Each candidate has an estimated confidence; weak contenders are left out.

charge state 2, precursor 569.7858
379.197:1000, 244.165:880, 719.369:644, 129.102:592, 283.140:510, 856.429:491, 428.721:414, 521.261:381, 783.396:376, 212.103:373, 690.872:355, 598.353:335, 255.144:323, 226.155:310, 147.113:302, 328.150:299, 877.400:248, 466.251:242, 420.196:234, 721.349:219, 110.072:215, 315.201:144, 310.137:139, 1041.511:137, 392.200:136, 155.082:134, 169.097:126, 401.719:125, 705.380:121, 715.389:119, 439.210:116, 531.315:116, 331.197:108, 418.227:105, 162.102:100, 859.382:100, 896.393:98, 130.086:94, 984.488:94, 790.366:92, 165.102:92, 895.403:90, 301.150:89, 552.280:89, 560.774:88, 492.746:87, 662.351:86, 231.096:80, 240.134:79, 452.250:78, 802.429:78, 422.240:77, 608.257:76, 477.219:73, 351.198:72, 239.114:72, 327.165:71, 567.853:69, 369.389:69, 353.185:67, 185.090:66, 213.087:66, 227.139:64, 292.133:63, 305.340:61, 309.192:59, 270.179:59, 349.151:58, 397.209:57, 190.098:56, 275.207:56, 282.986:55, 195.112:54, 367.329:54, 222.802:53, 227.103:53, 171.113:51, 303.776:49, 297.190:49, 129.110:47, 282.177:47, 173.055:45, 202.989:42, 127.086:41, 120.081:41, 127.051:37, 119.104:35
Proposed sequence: PGGAHGMLSSPK
Confidence: confident
Also possible: none
Molecular formula: C48H79N15O15S | Monoisotopic mass: 1137.5601 Da | From protein: AT-rich interactive domain-containing protein 3A (ARID3A, Q99856) | Residues: 363-374 | Precursor neutral mass: 1137.557 Da | Stretches of unproven order: none
Identified fragments:
- 244.17: y2
- 719.37: y7
- 129.10: y1-18
- 283.14: b4
- 856.43: y8
- 428.72: y8^2+
- 521.26: y11^2+
- 212.10: b3
- 255.14: a4
- 226.16: y2-18
- 147.11: y1
- 877.40: b10-18
- 420.20: b5
- 721.35: b8
- 110.07: immonium H
- 1041.51: y11
- 392.20: a5
- 155.08: b2
- 439.21: b10-18^2+
- 531.32: y5
- 331.20: y3
- 418.23: y4
- 130.09: y1-17
- 984.49: y10
- 790.37: b9-18
- 895.40: b10
- 560.77: prec-18^2+
- 492.75: y10^2+
- 662.35: y6
- 608.26: b7
- 477.22: b6
- 239.11: b6^2+
- 185.09: internal SP
- 227.14: y2-17
- 127.09: a2

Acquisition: This one is from Homo sapiens. Fragmentation method: HCD.